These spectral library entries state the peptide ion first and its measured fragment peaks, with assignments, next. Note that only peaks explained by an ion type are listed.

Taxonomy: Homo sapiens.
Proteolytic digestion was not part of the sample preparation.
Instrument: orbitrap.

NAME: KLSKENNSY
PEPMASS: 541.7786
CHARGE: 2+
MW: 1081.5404
m/z (Th),I,annotation
86.0969,19,immonium L/I
87.0555,19,immonium N
101.1078,21,a1+
102.0552,6,immonium E
136.0755,79,immonium Y
182.0811,79,y1+
224.1759,6,b2-H2O+
225.1596,7,b2-NH3+
242.1858,27,b2+
269.1135,64,y2+
329.2188,23,b3+
442.2335,12,b8-H2O++
532.7722,12,parent-H2O++
700.3939,16,b6+
754.3303,12,y6+
797.4159,15,b7-NH3+
814.4365,40,b7+
823.3594,11,y7-H2O+
824.3485,30,y7-NH3+
841.3633,100,y7+
884.4412,45,b8-NH3+
901.4735,36,b8+
954.4469,84,y8+
Confidence: 0.99

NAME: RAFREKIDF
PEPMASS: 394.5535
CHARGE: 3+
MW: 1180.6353
m/z (Th),I,annotation
84.0445,7,immonium E-H2O
84.0813,17,immonium K-NH3
86.0970,93,immonium L/I
88.0397,3,immonium D
102.0552,2,immonium E
120.0811,100,immonium F
166.0861,32,y1+
228.1466,1,b2+
263.1024,2,y2-H2O+
266.1570,2,b4++
281.1152,6,y2+
330.6833,7,b5++
386.2151,5,b6-NH3++
499.7806,2,b8-H2O++
500.2718,8,b8-NH3++
643.3289,3,b5-NH3+
788.4525,42,b6+
873.5392,39,a7+
883.5297,22,b7-H2O+
901.5320,13,b7+
1016.5626,59,b8+
Confidence: 0.99

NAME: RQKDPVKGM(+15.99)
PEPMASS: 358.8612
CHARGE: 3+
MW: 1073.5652
m/z (Th),I,annotation
84.0447,1,immonium Q-NH3
84.0812,26,immonium K-NH3
88.0399,3,immonium D
112.0869,5,immonium R-NH3
159.0760,3,y2-CH4SO+
166.0531,3,y1+
169.1331,8,PV-CO internal
197.1280,6,PV internal
198.6215,7,b3-NH3++
223.0734,4,y2+
228.1697,4,VK internal
257.1708,4,a2+
268.1401,7,b2-NH3+
285.1661,15,b2+
287.1709,9,y3-CH4SO+
312.1532,1,DPV internal
313.1783,4,b5++
325.2245,6,PVK internal
351.1690,28,y3+
382.2425,4,PVKG internal
386.2387,3,y4-CH4SO+
396.2334,4,b3-NH3+
413.2621,16,b3+
432.2277,1,y4-H2O+
450.2363,18,y4+
483.2917,13,y5-CH4SO+
510.2736,39,b4-H2O+
511.2614,8,b4-NH3+
528.2884,100,b4+
547.2898,73,y5+
662.3142,1,y6+
Confidence: 0.99

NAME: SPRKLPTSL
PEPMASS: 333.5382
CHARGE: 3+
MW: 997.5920
m/z (Th),I,annotation
70.0631,56,immonium P
74.0606,1,immonium T
84.0811,2,immonium K-NH3
86.0969,100,immonium L/I
132.1020,33,y1+
157.0975,2,a2+
171.1126,9,PT-CO internal
181.0970,6,PT-H2O internal
185.0923,1,b2+
199.1076,5,PT internal
201.1231,2,y2-H2O+
219.1338,6,y2+
282.6833,3,b5-H2O++
291.6898,3,b5++
341.1949,2,b3+
381.7350,8,b7-H2O++
469.2847,3,b4+
554.3793,3,a5+
564.3623,1,b5-H2O+
582.3727,11,b5+
679.4249,6,b6+
752.4784,8,a7+
780.4718,6,b7+
839.5089,11,a8+
849.4910,6,b8-H2O+
867.4979,5,b8+
998.5946,12,parent+
Confidence: 0.99

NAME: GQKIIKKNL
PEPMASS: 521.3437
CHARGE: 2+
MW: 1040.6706
m/z (Th),I,annotation
84.0451,18,immonium Q-NH3
84.0813,100,immonium K-NH3
86.0971,68,immonium L/I
101.0711,7,immonium Q
101.1078,5,immonium K
132.1016,43,y1+
169.0620,21,b2-NH3+
186.0872,36,b2+
229.1170,8,y2-NH3+
246.1443,11,y2+
297.1545,9,b3-NH3+
314.1813,5,b3+
374.2393,18,y3+
409.2540,9,b4-H2O+
420.2880,7,y7-NH3++
427.2661,32,b4+
455.7924,5,b8++
483.3638,5,KIIK internal
484.3207,9,y8-NH3++
502.3360,24,y4+
540.3522,8,b5+
615.4167,38,y5+
728.5070,29,y6+
856.5907,61,y7+
893.5525,8,b8-NH3+
1041.6694,90,parent+
Confidence: 0.99

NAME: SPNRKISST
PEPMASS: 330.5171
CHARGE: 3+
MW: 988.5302
m/z (Th),I,annotation
70.0657,100,immonium P
84.0813,44,immonium K-NH3
102.0552,20,y1-H2O+
112.0872,7,immonium R-NH3
120.0657,42,y1+
157.0967,14,a2+
185.0926,3,b2+
189.0870,4,y2-H2O+
348.7114,12,b6++
392.2277,17,b7++
442.7487,8,y8-H2O++
455.2322,3,b4+
583.3314,4,b5+
609.3843,5,PNRKI internal
678.4081,34,b6-H2O+
696.4128,3,b6+
765.4348,18,b7-H2O+
805.4641,11,y7+
902.5027,37,y8+
Confidence: 0.99